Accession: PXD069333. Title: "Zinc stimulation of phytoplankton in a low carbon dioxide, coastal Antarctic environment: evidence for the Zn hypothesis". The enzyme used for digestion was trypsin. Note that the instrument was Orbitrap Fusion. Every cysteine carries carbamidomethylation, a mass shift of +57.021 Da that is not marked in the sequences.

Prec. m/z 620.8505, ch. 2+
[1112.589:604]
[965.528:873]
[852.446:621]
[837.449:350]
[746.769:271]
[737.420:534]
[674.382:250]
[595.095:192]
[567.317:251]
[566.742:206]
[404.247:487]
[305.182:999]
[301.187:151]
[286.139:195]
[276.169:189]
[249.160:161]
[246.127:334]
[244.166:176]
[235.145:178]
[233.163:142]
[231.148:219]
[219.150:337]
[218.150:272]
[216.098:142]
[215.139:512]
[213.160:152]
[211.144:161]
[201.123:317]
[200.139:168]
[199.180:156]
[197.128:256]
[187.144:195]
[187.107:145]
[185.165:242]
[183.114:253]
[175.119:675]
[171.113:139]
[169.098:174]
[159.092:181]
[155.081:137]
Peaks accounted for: {"internal-VS-H2O": 169.098, "internal-GI": 171.113, "internal-VS": 187.107, "y2-H2O": 200.139, "y2-NH3": 201.123, "y2": 218.150, "b2": 276.169, "internal-LDG": 286.139, "y3": 305.182, "y4": 404.247, "y5": 567.317, "b6": 674.382, "y7": 737.420, "b7": 837.449, "y8": 852.446, "y9": 965.528, "y10": 1112.589}
Top hit: KFLDGIYVSAK - 99%
Modified residues: none | Matched intensity: 55% | Backbone bonds with an ion: 8 of 10 | Precursor neutral mass: 1239.686 Da